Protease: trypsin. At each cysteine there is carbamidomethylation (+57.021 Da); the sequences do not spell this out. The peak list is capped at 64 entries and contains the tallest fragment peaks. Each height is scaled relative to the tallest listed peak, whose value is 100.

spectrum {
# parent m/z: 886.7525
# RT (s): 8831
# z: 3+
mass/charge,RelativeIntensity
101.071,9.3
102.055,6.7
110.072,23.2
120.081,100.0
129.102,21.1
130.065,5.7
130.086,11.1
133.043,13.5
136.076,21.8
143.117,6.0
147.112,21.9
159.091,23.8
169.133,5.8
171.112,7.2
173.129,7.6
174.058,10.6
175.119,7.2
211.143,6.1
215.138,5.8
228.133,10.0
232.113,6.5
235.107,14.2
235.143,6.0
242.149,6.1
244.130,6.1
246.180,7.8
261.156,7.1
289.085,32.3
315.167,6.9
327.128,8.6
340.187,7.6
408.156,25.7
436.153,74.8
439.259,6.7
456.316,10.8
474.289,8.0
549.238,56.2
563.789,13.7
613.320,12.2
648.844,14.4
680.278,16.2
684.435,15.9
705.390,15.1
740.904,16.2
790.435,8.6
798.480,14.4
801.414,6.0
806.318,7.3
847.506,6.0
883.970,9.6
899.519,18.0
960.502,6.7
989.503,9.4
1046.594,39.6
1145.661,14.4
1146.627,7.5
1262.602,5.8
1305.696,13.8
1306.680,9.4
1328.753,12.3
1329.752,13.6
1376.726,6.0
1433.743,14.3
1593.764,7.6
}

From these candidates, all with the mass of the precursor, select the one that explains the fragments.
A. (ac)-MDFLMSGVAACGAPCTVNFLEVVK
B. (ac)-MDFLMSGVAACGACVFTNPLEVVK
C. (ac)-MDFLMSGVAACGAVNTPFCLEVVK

Option B. Matched b and y fragment ions: 13 for A, 18 for B and 13 for C.

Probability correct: 99%
Fragment assignments: 102.055 = immonium E, 120.081 = immonium F, 129.102 = y1-H2O, 130.086 = y1-NH3, 133.043 = immonium C(cam), 143.117 = internal-VA-CO, 147.112 = y1, 171.112 = internal-VA, 173.129 = y3++, 174.058 = b1, 211.143 = internal-PL, 228.133 = internal-GVA, 242.149 = internal-VAA, 244.130 = internal-SGV, 246.180 = y2, 289.085 = b2, 315.167 = internal-SGVA, 340.187 = internal-PLE, 408.156 = a3, 436.153 = b3, 439.259 = internal-PLEV, 474.289 = y4, 549.238 = b4, 680.278 = b5, 684.435 = y6, 798.480 = y7, 806.318 = b7-H2O, 899.519 = y8, 1046.594 = y9, 1145.661 = y10, 1305.696 = y11, 1376.726 = y12, 1433.743 = y13, 1593.764 = y14